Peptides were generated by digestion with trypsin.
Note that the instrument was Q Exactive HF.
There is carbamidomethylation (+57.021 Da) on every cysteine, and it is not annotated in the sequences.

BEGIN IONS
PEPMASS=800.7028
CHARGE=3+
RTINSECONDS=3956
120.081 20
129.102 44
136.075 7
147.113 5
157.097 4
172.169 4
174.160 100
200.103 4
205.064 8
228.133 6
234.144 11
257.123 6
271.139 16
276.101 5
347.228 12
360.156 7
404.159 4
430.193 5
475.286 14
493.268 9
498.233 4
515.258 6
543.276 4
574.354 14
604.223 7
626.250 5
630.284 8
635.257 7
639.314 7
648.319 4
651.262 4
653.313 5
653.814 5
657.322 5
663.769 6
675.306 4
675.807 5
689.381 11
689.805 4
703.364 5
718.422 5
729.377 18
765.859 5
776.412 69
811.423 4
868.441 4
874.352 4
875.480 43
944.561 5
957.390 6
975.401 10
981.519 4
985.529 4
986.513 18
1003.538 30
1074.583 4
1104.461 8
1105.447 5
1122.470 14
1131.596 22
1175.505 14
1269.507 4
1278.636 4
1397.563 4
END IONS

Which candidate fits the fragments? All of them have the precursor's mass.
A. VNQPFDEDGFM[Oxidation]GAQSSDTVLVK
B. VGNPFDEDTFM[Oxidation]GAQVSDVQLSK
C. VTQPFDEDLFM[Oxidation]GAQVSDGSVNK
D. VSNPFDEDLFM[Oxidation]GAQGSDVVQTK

The answer is B. Matched b and y fragment ions: 1 for A, 21 for B, 1 for C and 5 for D.

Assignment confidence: 99%
Labelled peaks: 120.081 -> immonium F, 129.102 -> a2, 147.113 -> y1, 157.097 -> b2, 200.103 -> internal AQ, 205.064 -> internal M[Oxidation]G, 228.133 -> internal QV, 234.144 -> y2, 257.123 -> internal GAQ, 271.139 -> b3, 276.101 -> internal M[Oxidation]GA, 347.228 -> y3, 360.156 -> internal PFD, 404.159 -> internal M[Oxidation]GAQ, 430.193 -> internal QVSD, 475.286 -> y4, 493.268 -> y9-H2O^2, 498.233 -> b5-NH3, 515.258 -> b5, 574.354 -> y5, 604.223 -> internal PFDED, 630.284 -> b6, 689.381 -> y6, 776.412 -> y7, 874.352 -> b8, 875.480 -> y8, 957.390 -> b9-H2O, 975.401 -> b9, 985.529 -> y9-H2O, 986.513 -> y9-NH3, 1003.538 -> y9, 1074.583 -> y10, 1104.461 -> b10-H2O, 1105.447 -> b10-NH3, 1122.470 -> b10, 1131.596 -> y11, 1269.507 -> b11, 1278.636 -> y12, 1397.563 -> b13